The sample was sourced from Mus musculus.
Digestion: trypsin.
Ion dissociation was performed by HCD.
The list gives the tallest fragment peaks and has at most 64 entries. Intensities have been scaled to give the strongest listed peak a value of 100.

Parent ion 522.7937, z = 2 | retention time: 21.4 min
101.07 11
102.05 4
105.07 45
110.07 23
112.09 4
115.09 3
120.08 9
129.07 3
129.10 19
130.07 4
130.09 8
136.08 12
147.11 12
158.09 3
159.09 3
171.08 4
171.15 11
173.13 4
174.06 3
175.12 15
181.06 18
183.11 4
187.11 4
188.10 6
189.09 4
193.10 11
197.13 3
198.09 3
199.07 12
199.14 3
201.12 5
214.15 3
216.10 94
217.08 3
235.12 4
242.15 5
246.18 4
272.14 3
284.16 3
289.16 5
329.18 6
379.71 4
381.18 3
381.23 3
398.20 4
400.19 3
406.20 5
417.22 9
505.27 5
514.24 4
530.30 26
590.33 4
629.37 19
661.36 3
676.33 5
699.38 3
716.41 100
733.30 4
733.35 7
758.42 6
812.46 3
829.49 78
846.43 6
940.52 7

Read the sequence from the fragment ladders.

A neutral mass of 1043.573 Da follows from the precursor at m/z 522.7937 with charge 2+.

Reading from the C-terminal end, the y series starts at water plus a proton (19.018):
y1 175.12: +156.10 = R
y2 289.16: +114.04 = N
y3 417.22: +128.06 = Q
y4 530.30: +113.08 = L/I
y5 629.37: +99.07 = V
y6 716.41: +87.04 = S
y7 829.49: +113.08 = L/I
From the last y ion to the whole peptide (MH+): 215.09 = tentatively N + T, or Q + S, order unknown

Here is the b series, read from the N-terminus and starting from a proton (1.007):
b2 216.10: +215.09 = tentatively N + T, or Q + S, order unknown
b3 329.18: +113.08 = L/I

Result: {215.09}LSVLQNR, incomplete where a mass is shown. Leu and Ile weigh the same, so both are written L.

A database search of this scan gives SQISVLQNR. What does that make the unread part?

- SQ: calculated 215.091, observed 215.09
The peptide's calculated mass is 1043.572 Da.

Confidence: very strong
Peak labels:
- y1, 175.12
- y2, 289.16
- y3, 417.22
- y4, 530.30
- y5, 629.37
- y6, 716.41
- y7, 829.49
- b2, 216.10
- b3, 329.18
- y1-NH3, 158.09
- y2-NH3, 272.14
- y3-NH3, 400.19
- y6-NH3, 699.38
- y7-NH3, 812.46
- y8-NH3, 940.52
- b2-H2O, 198.09
- b2-NH3, 199.07
- b4-H2O, 398.20
- a2, 188.10
- internal IS-CO, 173.13
- internal IS-H2O, 183.11
- internal SV, 187.11
- internal IS, 201.12
- internal QI-CO, 214.15
- internal QI, 242.15
- immonium Q, 101.07
- immonium R-NH3, 112.09